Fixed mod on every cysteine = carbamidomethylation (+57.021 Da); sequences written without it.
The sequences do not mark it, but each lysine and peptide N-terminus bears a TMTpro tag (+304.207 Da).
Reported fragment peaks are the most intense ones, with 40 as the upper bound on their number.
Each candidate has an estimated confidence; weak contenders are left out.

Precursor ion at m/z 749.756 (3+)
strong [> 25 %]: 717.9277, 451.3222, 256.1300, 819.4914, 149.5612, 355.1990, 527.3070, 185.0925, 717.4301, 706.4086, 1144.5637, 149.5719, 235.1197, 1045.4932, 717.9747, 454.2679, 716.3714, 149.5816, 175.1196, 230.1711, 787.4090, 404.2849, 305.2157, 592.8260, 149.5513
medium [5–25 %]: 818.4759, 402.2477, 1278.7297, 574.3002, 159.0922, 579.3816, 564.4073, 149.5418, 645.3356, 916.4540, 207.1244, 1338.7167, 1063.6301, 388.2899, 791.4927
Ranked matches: {"AVSSGLPHMIEELQK": "90%"}
Mods: only the fixed ones
Matched intensity: 29%
From protein: Cullin-2 (Cul2, Q9D4H8)
Fragment annotation: 305.2157 is tag ion; 355.1990 is int. SGLP; 451.3222 is y1; 527.3070 is b8(2+); 579.3816 is y2; 592.8260 is b9(2+); 706.4086 is b5; 791.4927 is a6; 819.4914 is b6; 1063.6301 is y6

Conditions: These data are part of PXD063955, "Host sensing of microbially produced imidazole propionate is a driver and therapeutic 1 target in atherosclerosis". This sample is of Mus musculus origin. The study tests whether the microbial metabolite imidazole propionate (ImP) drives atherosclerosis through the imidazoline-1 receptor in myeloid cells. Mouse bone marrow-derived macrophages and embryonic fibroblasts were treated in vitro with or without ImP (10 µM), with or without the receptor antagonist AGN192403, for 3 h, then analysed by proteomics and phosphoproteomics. Cleavage enzyme: trypsin. Instrument and fragmentation method: Orbitrap Fusion, HCD.